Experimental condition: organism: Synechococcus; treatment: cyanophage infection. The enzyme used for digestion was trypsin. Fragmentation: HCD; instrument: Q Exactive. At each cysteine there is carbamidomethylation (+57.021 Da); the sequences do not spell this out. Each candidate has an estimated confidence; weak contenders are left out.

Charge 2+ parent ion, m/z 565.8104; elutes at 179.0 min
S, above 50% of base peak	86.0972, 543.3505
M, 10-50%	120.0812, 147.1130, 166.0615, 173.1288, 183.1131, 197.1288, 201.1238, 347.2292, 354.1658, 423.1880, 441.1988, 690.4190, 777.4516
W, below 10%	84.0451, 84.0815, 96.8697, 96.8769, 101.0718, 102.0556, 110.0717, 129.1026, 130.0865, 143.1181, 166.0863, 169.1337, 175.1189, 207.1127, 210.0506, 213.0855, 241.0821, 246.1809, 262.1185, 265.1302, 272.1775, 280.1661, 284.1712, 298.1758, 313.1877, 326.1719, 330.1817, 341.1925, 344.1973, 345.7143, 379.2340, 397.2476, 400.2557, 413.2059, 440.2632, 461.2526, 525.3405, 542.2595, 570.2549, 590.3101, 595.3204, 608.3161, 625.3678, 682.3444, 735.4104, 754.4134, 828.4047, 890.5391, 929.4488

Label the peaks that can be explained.
y1 +K at 147.1130 | y2 +V at 246.1809 | y3 +T at 347.2292 | y5 +PV at 543.3505 | y5++ at 272.1775 | y6 +F at 690.4190 | y6++ at 345.7143 | y7 +S at 777.4516 | y8 +L at 890.5391 | b2 +(pyro)-QE at 241.0821 | b3 +L at 354.1658 | b4 +S at 441.1988 | y1-H2O at 129.1026 | y1-NH3 at 130.0865 | y5-H2O at 525.3405 | b4-H2O at 423.1880 | b5-H2O at 570.2549 | a1 at 84.0451 | a2 at 213.0855 | a3 at 326.1719 | a4 at 413.2059 | internal PV-CO at 169.1337 | internal LS-CO at 173.1288 | internal LS-H2O at 183.1131 | internal PV at 197.1288 | internal LS at 201.1238 | internal PVT-H2O at 280.1661 | internal PVT at 298.1758 | internal FPV at 344.1973 | internal PVTV at 397.2476 | imm K-NH3 at 84.0815 | imm L/I at 86.0972 | imm Q at 101.0718 | imm E at 102.0556 | imm F at 120.0812

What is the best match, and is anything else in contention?
(pyro)-QELSFPVTVK
How sure: confident, 99%